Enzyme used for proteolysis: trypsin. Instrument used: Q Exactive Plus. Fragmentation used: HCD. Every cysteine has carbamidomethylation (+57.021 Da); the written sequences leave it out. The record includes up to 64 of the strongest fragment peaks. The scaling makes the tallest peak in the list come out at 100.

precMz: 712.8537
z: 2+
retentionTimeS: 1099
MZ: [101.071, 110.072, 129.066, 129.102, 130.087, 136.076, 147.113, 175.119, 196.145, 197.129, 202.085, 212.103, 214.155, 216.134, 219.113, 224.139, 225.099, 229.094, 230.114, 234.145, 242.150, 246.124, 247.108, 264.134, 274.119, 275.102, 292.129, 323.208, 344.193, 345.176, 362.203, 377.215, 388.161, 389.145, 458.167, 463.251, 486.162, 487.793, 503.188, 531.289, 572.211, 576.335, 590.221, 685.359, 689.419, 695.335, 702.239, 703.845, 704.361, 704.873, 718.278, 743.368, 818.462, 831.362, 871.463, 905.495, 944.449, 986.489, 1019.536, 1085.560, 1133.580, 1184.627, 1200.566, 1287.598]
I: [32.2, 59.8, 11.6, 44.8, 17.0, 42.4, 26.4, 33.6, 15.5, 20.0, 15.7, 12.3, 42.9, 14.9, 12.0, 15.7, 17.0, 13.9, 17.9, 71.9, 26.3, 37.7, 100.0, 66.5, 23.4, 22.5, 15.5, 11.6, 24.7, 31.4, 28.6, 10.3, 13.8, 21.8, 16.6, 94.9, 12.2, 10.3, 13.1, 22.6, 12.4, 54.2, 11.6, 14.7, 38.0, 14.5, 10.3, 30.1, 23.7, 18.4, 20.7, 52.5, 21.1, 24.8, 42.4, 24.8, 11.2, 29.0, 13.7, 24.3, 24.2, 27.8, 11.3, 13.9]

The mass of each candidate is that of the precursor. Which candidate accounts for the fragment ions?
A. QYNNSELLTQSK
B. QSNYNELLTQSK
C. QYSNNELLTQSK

A = QYNNSELLTQSK.

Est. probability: 99%
Annotated peaks:
ion	m/z
y4	463.251
y2	234.145
a2	264.134
y5	576.335
y1-H2O	129.102
imm(Y)	136.076
y6	689.419
a1	101.071
y3-NH3	345.176
precursor-H2O++	703.845
y3	362.203
y1	147.113
y8	905.495
b7-H2O	831.362
y3-H2O	344.193
y10	1133.580
b2-H2O	274.119
b2-NH3	275.102
b3-NH3	389.145
y7	818.462
b6-H2O	718.278
int(TQ)	230.114
y1-NH3	130.087
b2	292.129
y2-H2O	216.134
int(NN)	229.094
b3-H2O	388.161
y9	1019.536
b4-NH3	503.188
int(TQ-H2O)	212.103
b5-NH3	590.221
b8-H2O	944.449